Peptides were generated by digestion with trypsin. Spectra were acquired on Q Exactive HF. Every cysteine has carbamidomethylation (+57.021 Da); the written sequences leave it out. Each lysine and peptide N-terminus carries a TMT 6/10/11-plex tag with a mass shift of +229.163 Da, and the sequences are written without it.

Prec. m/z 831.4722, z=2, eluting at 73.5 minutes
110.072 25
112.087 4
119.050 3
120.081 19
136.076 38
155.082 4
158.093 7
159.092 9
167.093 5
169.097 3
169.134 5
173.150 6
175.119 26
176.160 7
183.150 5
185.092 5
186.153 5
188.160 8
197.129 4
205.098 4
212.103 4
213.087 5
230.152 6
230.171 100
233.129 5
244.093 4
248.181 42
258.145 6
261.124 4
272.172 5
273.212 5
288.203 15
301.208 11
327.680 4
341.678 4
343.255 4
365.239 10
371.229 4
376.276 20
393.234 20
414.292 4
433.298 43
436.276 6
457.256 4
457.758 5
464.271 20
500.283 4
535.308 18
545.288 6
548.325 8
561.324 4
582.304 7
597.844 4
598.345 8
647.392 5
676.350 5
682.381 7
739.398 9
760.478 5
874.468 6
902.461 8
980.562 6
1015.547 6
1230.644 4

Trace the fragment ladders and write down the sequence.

A neutral mass of 1660.930 Da follows from the precursor at m/z 831.4722 with charge 2+.

Reading from the C-terminal end, the y series starts at water plus a proton (19.018):
y1 376.276: +357.258 = K(+229.16)
y2 433.298: +57.022 = G
y3 548.325: +115.027 = D
y4 647.392: +99.067 = V
y5 760.478: +113.086 = L/I
y7 980.562: +220.084 = a mass that would fit G + Y
MH+ - last y ion: 681.38 = a gap (residues unknown)

From the N-terminus, the b series, with one proton (1.007) as its origin:
b1 393.234: +392.227 = Y with the terminal +229.16
b2 464.271: +71.037 = A
b3 535.308: +71.037 = A
b4 682.381: +147.073 = F
b5 739.398: +57.017 = G
b6 902.461: +163.063 = Y
b7 1015.547: +113.086 = L/I

Assigned peptide YAAFGYLVDGK, theoretical mass 1660.923 Da. The steps do not tell L from I, so the letters chosen there are not shown by the ladders.

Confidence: 0.99
Interpreted peaks: 120.08 imm. F; 136.08 imm. Y; 230.17 intact tag; 365.24 a1; 376.28 y1; 393.23 b1; 433.30 y2; 436.28 a2; 464.27 b2; 535.31 b3; 548.33 y3; 647.39 y4; 682.38 b4; 739.40 b5; 760.48 y5; 874.47 a6; 902.46 b6; 980.56 y7; 1015.55 b7